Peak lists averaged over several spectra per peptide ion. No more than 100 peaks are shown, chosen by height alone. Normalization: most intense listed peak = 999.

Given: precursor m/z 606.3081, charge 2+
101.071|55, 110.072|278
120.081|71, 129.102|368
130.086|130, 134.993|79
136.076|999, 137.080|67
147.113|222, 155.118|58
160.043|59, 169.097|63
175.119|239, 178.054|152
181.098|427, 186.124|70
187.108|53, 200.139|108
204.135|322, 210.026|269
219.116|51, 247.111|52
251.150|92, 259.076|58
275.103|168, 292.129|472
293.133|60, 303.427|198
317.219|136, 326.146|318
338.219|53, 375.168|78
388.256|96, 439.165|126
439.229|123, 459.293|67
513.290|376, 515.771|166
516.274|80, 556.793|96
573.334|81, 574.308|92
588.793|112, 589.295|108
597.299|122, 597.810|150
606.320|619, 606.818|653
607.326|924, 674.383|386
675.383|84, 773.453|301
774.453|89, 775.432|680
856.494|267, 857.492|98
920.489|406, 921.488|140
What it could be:
1. YQM[Oxidation]VTNAALGK [firm]
Formula: C52H86N14O17S; Residues the ladder does not order: Y1-Q2
Fragment assignments:
  101.071 imm(Q)
  129.102 y1-H2O
  130.086 y1-NH3
  136.076 imm(Y)
  137.080 imm(Y) isotope
  147.113 y1
  186.124 y2-H2O
  187.108 y2-NH3
  204.135 y2
  219.116 internal M[Oxidation]V-CO
  247.111 internal M[Oxidation]V
  275.103 b2-NH3
  292.129 b2
  293.133 b2 isotope
  317.219 y3
  375.168 b3-CH4SO
  388.256 y4
  439.165 b3
  459.293 y5
  515.771 y10-H2O 2+
  516.274 y10-H2O 2+ isotope
  573.334 y6
  574.308 prec-CH4SO 2+
  597.299 prec-H2O 2+
  597.810 prec-H2O 2+ isotope
  674.383 y7
  675.383 y7 isotope
  773.453 y8
  774.453 y8 isotope
  856.494 y9-CH4SO
  857.492 y9-CH4SO isotope
  920.489 y9
  921.488 y9 isotope

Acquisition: Source species: Escherichia coli. Fragmentation: HCD.